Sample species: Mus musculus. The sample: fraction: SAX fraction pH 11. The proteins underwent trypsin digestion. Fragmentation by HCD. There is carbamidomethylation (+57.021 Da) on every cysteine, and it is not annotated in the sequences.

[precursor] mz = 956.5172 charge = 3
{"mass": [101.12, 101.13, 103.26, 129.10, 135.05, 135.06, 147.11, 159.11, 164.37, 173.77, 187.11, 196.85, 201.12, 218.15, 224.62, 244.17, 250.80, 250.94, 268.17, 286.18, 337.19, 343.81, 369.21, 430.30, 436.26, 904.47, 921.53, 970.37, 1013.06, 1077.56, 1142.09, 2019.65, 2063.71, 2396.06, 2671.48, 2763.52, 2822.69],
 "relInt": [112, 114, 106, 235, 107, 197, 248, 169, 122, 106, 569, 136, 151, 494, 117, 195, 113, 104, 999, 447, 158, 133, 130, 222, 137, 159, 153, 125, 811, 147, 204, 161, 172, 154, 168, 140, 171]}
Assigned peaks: [(129.10, "y1-H2O+"), (147.11, "y1+"), (159.11, "y3++"), (187.11, "b2+"), (201.12, "y2-NH3+"), (218.15, "y2+"), (268.17, "b3-H2O+"), (286.18, "b3+"), (430.30, "y4+"), (1013.06, "y19++"), (1142.09, "y21++")]
Proposed peptides:
* VSVISVEEPPQRSAGVKVETTEDLVAK - fairly confident
PTMs: none; Molecular formula: C124H211N33O44; Theoretical neutral mass: 2866.5288 Da; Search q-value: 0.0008; Species: Mus musculus; Stretches of unproven order: V1-S2, I4-V6, P9-D23